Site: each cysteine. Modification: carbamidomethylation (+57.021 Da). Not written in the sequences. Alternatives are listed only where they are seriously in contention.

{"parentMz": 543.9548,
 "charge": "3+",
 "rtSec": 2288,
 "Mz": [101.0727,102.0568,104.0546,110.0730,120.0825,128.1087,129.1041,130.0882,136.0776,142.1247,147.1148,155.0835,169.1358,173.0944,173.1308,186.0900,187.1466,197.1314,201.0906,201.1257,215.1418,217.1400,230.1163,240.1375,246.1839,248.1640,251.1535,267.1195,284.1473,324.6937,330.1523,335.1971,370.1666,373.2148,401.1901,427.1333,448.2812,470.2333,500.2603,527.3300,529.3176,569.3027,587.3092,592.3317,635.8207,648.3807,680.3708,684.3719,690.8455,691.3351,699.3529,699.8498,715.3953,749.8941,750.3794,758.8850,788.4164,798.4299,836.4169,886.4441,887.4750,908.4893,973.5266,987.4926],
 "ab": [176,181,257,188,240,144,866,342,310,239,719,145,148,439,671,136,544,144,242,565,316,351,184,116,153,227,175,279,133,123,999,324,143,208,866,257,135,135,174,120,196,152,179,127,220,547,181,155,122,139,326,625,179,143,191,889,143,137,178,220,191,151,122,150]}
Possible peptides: {"ITQQNHDLTMLSTK": "99%"}
PTMs: none; Monoisotopic mass: 1628.8192 Da; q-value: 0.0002; Measured neutral mass: 1628.843 Da
Assignments: imm Q (101.0727), imm M (104.0546), imm H (110.0730), y1-H2O (129.1041), y1-NH3 (130.0882), y1 (147.1148), a2 (187.1466), b2-H2O (197.1314), b2 (215.1418), y2 (248.1640), y3 (335.1971), y4 (448.2812), y11-NH3++ (635.8207), y6 (680.3708), y12-H2O++ (699.3529), y12-NH3++ (699.8498), y13++ (758.8850), y8 (908.4893)

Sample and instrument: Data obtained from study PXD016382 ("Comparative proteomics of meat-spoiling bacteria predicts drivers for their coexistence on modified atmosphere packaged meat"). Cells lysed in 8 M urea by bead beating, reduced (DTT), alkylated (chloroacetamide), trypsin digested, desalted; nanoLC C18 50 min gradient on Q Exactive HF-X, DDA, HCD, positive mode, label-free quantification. Sample details: material: bacterial cells; medium: meat simulation medium; time: exponential growth phase. Digestion protease: trypsin. Acquisition details: instrument Q Exactive HF-X, fragmentation HCD.